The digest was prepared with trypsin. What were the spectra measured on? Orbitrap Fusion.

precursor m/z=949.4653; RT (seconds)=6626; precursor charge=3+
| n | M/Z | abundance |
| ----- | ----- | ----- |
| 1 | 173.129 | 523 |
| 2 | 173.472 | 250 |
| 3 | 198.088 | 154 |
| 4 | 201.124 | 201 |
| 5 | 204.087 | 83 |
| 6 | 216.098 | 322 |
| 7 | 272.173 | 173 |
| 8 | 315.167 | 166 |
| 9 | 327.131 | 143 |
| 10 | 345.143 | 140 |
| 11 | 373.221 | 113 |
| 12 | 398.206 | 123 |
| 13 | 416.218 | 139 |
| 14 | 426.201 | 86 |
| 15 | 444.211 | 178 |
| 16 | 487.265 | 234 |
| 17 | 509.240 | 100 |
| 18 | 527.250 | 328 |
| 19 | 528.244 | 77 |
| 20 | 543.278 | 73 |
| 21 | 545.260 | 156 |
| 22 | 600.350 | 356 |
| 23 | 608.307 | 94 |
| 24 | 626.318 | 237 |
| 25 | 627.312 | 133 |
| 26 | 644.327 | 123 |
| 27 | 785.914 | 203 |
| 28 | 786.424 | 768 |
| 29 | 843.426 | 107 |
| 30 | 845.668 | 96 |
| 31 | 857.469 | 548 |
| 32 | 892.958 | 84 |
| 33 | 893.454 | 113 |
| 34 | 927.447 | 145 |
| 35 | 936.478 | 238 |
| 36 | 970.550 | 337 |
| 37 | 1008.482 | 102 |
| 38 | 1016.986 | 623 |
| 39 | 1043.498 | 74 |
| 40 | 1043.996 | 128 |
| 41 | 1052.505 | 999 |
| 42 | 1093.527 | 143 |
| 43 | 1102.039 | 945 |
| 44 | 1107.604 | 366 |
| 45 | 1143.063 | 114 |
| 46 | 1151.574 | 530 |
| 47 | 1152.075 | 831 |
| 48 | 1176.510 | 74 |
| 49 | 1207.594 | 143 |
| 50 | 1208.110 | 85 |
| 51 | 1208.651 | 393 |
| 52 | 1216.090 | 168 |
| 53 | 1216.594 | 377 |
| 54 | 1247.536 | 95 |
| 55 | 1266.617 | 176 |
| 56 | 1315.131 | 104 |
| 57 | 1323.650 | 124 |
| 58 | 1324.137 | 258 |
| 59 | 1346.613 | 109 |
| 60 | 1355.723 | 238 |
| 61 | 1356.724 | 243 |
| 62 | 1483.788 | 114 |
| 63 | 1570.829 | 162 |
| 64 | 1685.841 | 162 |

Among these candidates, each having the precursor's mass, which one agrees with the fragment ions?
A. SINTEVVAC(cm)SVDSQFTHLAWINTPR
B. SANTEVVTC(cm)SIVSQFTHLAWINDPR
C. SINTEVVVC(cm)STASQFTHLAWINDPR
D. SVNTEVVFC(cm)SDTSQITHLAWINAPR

Select A (SINTEVVAC(cm)SVDSQFTHLAWINTPR). Matches among the b and y ions: 29 for A, 1 for B, 12 for C and 1 for D.

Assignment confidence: 99%
Labelled peaks: 173.129 a2; 198.088 NT-H2O internal; 201.124 b2; 216.098 NT internal; 272.173 y2; 315.167 b3; 327.131 NTE-H2O internal; 345.143 NTE internal; 373.221 y3; 398.206 b4-H2O; 416.218 b4; 444.211 NTEV internal; 487.265 y4; 527.250 b5-H2O; 545.260 b5; 600.350 y5; 626.318 b6-H2O; 644.327 b6; 785.914 y13++; 786.424 y6; 843.426 y14++; 857.469 y7; 892.958 y15++; 893.454 y15++ 13C; 936.478 y16++; 970.550 y8; 1008.482 y17-NH3++; 1016.986 y17++; 1043.498 y18-H2O++; 1043.996 y18-NH3++; 1052.505 y18++; 1093.527 y19-NH3++; 1102.039 y19++; 1107.604 y9; 1143.063 y20-NH3++; 1151.574 y20++; 1152.075 y20++ 13C; 1207.594 y21-NH3++; 1208.651 y10; 1216.090 y21++; 1216.594 y21++ 13C; 1266.617 y22++; 1315.131 y23-NH3++; 1323.650 y23++; 1355.723 y11; 1356.724 y11 13C; 1483.788 y12; 1570.829 y13; 1685.841 y14